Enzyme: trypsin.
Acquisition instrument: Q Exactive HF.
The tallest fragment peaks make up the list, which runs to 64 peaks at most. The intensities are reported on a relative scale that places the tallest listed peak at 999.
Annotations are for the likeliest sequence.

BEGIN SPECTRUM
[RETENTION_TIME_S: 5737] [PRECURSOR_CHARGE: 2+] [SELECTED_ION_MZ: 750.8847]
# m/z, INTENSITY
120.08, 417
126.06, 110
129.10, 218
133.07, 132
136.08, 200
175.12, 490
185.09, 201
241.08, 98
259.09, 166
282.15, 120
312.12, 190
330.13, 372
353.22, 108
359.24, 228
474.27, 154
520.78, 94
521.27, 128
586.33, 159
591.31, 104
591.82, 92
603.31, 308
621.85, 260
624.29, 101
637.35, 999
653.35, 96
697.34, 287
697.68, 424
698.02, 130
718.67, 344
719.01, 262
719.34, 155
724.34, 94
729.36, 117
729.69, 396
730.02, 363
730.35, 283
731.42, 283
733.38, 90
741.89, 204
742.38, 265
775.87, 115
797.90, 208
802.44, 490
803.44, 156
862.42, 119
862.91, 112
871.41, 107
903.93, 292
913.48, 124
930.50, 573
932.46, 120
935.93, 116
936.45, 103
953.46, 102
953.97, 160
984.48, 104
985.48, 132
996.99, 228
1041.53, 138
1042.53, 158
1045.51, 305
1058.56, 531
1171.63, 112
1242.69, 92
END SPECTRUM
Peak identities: 175.12 -> y1; 241.08 -> b2-H2O; 259.09 -> b2; 312.12 -> b3-H2O; 330.13 -> b3; 359.24 -> y3; 474.27 -> y4; 520.78 -> y9-H2O²⁺; 521.27 -> y9-NH3²⁺; 586.33 -> y10²⁺; 603.31 -> y5; 621.85 -> y11²⁺; 731.42 -> y6; 741.89 -> parent-H2O²⁺; 742.38 -> parent-NH3²⁺; 802.44 -> y7; 913.48 -> y8-NH3; 930.50 -> y8; 1041.53 -> y9-NH3; 1042.53 -> y9-NH3 13C; 1058.56 -> y9; 1171.63 -> y10; 1242.69 -> y11
Potential peptides: {"EEALQQAKEDLAR": 0.99}
Elemental formula: C62H105N19O24
Calculated mass: 1499.7580 Da
Bond coverage: 10 of 12
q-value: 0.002
Specificity: one end was not made by the enzyme
Residues the ladder does not order: L11-A12